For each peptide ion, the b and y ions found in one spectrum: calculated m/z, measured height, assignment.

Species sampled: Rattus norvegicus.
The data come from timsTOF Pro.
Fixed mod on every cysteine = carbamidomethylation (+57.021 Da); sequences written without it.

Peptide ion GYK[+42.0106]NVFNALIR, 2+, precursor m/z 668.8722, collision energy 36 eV
221.092/155(b2) 288.203/334(y2) 391.198/197(b3) 401.287/102(y3) 472.324/90(y4) 505.241/230(b4) 586.367/366(y5) 604.309/259(b5)
733.436/999(y6) 751.377/74(b6) 832.504/251(y7) 865.420/16(b7) 936.457/55(b8) 946.547/514(y8) 1049.542/47(b9) 1116.652/134(y9)
1162.625/91(b10)

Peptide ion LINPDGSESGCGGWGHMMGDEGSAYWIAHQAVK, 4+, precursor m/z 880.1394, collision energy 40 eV
227.175/964(b2) 341.218/787(b3) 558.303/999(y9^2) 582.336/564(y5) 653.373/576(y6) 766.457/811(y7) 826.394/881(b8) 881.914/294(y16^2)
913.426/270(b9) 952.536/400(y8) 1015.964/153(y18^2) 1115.600/306(y9) 1283.507/658(b25^2)

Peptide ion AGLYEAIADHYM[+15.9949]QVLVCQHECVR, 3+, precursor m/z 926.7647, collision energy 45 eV
274.187/837(y2) 434.218/684(y3) 494.708/837(y7^2) 563.261/198(y4) 700.320/477(y5) 740.332/576(b13^2) 828.378/756(y6) 869.397/522(y13^2)
904.441/999(b9) 988.409/729(y7) 1087.477/333(y8) 1087.501/342(y17^2) 1200.561/621(y9) 1299.630/333(y10) 1479.657/99(b13)

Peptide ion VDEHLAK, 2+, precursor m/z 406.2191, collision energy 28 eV
331.234/383(y3) 468.293/604(y4) 481.204/476(b4) 594.288/250(b5) 597.336/186(y5) 665.325/500(b6) 712.362/999(y6)

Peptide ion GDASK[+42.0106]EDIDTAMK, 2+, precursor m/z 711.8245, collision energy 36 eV
244.093/168(b3) 278.153/107(y2) 331.125/233(b4) 349.190/243(y3) 450.238/259(y4) 501.230/288(b5) 565.265/406(y5) 630.273/110(b6)
678.349/330(y6) 745.300/325(b7) 793.376/802(y7) 858.384/120(b8) 922.419/999(y8) 973.411/56(b9) 1074.459/41(b10) 1092.524/253(y9)
1145.496/43(b11) 1179.556/243(y10) 1250.593/34(y11) 1276.536/24(b12)

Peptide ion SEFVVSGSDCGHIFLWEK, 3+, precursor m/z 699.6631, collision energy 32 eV
364.150/474(b3) 462.235/636(y3) 463.219/506(b4) 562.287/234(b5) 652.808/415(y10^2) 722.387/143(y5) 724.835/999(y12^2) 768.351/357(y13^2)
817.885/357(y14^2) 818.377/629(b15^2) 835.471/136(y6) 867.419/383(y15^2) 940.954/487(y16^2) 1029.552/668(y8)

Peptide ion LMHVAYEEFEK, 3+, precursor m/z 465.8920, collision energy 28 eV
382.191/999(b3) 423.224/769(y3) 481.259/410(b4) 552.266/374(y4) 552.296/783(b5) 576.272/496(y9^2) 641.792/532(y10^2) 681.309/388(y5)
715.360/683(b6) 844.372/532(y6) 844.402/345(b7) 915.409/79(y7) 973.445/525(b8) 1014.478/352(y8) 1151.537/611(y9)

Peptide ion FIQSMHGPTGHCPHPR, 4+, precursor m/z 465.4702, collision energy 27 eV
261.160/162(b2) 272.172/116(y2) 430.701/230(y7^2) 506.283/207(y4) 529.751/211(y9^2) 558.262/173(y10^2) 597.280/999(b11^2) 607.291/141(b5)
626.791/158(y11^2) 666.314/192(y5) 744.350/95(b6) 803.373/116(y6) 898.424/95(b8) 961.442/42(y8) 1056.493/179(b10) 1058.495/46(y9)
1115.516/204(y10)

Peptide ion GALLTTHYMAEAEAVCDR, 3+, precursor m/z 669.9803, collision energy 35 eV
242.150/333(b3) 355.234/528(b4) 375.166/406(y6^2) 450.177/439(y3) 530.268/317(b10^2) 549.245/999(y4) 594.790/763(b11^2) 620.282/950(y5)
630.308/666(b12^2) 694.388/641(b7) 694.829/325(b13^2) 730.348/414(b14^2) 749.325/812(y6) 820.362/390(y7) 827.353/617(y14^2) 857.452/252(b8)
883.895/796(y15^2) 940.438/309(y16^2) 949.404/309(y8) 988.492/195(b9) 1020.441/81(y9) 1059.529/495(b10) 1188.572/528(b11) 1259.609/162(b12)
1388.651/276(b13)

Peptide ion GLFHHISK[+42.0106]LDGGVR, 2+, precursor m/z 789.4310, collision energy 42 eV
388.230/835(y4) 455.240/106(b4) 503.257/658(y5) 592.299/999(b5) 616.341/658(y6) 705.383/717(b6) 786.447/870(y7) 792.415/388(b7)
873.479/799(y8) 962.521/435(b8) 986.563/447(y9) 1123.622/282(y10) 1190.632/599(b10) 1247.653/588(b11) 1260.681/482(y11)